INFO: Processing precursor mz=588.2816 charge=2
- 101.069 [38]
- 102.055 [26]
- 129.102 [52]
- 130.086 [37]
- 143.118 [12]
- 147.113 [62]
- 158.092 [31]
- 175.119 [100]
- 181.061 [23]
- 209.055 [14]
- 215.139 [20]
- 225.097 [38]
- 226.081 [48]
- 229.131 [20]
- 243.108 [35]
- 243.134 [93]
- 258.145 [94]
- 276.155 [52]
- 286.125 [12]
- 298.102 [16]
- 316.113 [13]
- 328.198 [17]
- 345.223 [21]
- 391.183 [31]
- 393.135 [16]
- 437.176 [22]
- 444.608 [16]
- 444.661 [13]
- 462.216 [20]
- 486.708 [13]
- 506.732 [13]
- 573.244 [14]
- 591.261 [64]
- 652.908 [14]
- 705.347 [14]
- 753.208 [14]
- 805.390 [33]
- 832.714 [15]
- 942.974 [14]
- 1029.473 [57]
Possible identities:
#1 QNQTIEADEK | secure, 99%
Precursor neutral mass: 1174.549 Da
Ion assignments:
101.069  a1
102.055  imm E
129.102  y1-H2O
130.086  y1-NH3
147.113  y1
215.139  internal TI
225.097  b2-H2O
226.081  b2-NH3
243.108  b2
243.134  internal IE
258.145  y2-H2O
276.155  y2
298.102  internal EAD-H2O
316.113  internal EAD
391.183  y3
462.216  y4
573.244  y5-H2O
591.261  y5
805.390  y7
1029.473  y9-H2O

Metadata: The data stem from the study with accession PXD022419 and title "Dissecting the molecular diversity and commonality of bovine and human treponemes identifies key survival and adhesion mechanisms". Sample conditions: material: cell pellet. Enzyme used for proteolysis: trypsin. Acquisition instrument: Q Exactive.